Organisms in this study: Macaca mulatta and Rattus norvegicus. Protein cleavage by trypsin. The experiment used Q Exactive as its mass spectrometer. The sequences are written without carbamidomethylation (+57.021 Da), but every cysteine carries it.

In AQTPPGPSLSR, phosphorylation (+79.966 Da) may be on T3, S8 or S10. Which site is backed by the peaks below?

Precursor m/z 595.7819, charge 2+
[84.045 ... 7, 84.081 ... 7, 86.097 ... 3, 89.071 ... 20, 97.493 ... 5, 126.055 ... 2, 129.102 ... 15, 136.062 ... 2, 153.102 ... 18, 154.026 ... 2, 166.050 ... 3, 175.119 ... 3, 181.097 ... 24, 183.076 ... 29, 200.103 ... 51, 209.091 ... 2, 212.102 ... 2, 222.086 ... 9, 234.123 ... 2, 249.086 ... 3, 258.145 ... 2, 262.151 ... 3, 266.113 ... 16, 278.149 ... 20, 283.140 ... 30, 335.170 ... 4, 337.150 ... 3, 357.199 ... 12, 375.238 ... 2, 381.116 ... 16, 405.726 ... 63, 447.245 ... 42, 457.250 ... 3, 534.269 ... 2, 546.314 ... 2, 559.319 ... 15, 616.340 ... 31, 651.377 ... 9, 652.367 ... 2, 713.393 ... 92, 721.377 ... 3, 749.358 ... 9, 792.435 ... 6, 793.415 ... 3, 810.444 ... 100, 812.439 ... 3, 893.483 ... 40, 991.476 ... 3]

Modification site T3, peptide AQT(+79.97)PPGPSLSR. The site that agrees with y8^2+ at 405.726, y7 at 713.393 and y8 at 810.444 is T3 and not S8. For y8^2+ at 405.726, y7 at 713.393 and y8 at 810.444, T3 gives a match and placement on S10 gives none.

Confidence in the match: confident
What each peak is: y1 175.12; y2 262.15; y3 375.24; y5 559.32; y6 616.34; y7 713.39; y7^2+ 357.20; y8 810.44; y8^2+ 405.73; b2 200.10; b3 381.12; y8-H2O 792.44; y8-NH3 793.42; y9-H3PO4 893.48; y9-H3PO4^2+ 447.25; b2-NH3 183.08; b3-H3PO4 283.14; b6-H3PO4 534.27; imm Q-NH3 84.05; imm L/I 86.10